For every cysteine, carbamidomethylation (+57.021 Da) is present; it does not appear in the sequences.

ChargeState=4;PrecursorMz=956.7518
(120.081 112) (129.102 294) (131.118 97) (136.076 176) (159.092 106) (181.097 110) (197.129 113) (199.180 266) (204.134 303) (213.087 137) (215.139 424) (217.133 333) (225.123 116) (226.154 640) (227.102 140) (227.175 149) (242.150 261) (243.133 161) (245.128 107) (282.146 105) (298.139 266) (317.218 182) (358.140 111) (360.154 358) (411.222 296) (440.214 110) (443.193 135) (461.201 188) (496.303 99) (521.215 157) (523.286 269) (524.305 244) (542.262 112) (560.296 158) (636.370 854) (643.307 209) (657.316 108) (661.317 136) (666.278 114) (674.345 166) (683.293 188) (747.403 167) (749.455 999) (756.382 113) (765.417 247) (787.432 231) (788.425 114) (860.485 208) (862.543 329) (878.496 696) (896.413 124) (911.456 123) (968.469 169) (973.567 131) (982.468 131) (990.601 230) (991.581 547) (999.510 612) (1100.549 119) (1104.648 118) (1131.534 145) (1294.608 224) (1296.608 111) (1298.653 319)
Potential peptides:
* ELPKPEAILLQPFDTVTIHGYYPTTPDINNEIGK, probability 90%
PTMs: none
Formula: C176H271N41O54
Share of listed intensity explained: 59%
Bonds covered: 13 of 33
Protein: Exported protein (PMI1199, B4ETS9)
Location: 110-143
Organism: Proteus mirabilis
Observed mass: 3822.978 Da
Stretches of unproven order: E1-L2, P3-A7, L10-Y21, P23-T24, P26-D27, N30-E31, G33-K34
Labelled peaks:
(120.081 112)[imm F] (129.102 294)[y1-H2O+] (131.118 97)[?] (136.076 176)[imm Y] (159.092 106)[?] (181.097 110)[?] (197.129 113)[?] (199.180 266)[?] (204.134 303)[y2+] (213.087 137)[?] (215.139 424)[a2+] (217.133 333)[?] (225.123 116)[b2-H2O+] (226.154 640)[?] (227.102 140)[?] (227.175 149)[?] (242.150 261)[?] (243.133 161)[b2+] (245.128 107)[?] (282.146 105)[?] (298.139 266)[internal PEA] (317.218 182)[y3+] (358.140 111)[?] (360.154 358)[internal PFD] (411.222 296)[internal PEAI] (440.214 110)[internal PDIN] (443.193 135)[?] (461.201 188)[internal PFDT] (496.303 99)[?] (521.215 157)[internal HGYY] (523.286 269)[internal PKPEA] (524.305 244)[internal PEAIL] (542.262 112)[y10-NH3++] (560.296 158)[y5+] (636.370 854)[internal PKPEAI] (643.307 209)[?] (657.316 108)[y6-NH3+] (661.317 136)[internal PFDTVT] (666.278 114)[?] (674.345 166)[y6+] (683.293 188)[internal PDINNE] (747.403 167)[b7-H2O+] (749.455 999)[?] (756.382 113)[?] (765.417 247)[b7+] (787.432 231)[y7+] (788.425 114)[b21+++] (860.485 208)[b8-H2O+] (862.543 329)[?] (878.496 696)[b8+] (896.413 124)[?] (911.456 123)[?] (968.469 169)[?] (973.567 131)[b9-H2O+] (982.468 131)[?] (990.601 230)[?] (991.581 547)[b9+] (999.510 612)[y9+] (1100.549 119)[y10+] (1104.648 118)[?] (1131.534 145)[?] (1294.608 224)[?] (1296.608 111)[?] (1298.653 319)[y12+]

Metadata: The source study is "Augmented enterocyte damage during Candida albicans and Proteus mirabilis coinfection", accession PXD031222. The study covers Candida albicans and Proteus mirabilis HI4320. Recorded for this sample: strain: HI4320; medium: KBM cell culture medium; treatment: none (unconditioned medium); time: 5 h. Enzymatic digestion was performed using trypsin. The instrument used was Q Exactive HF.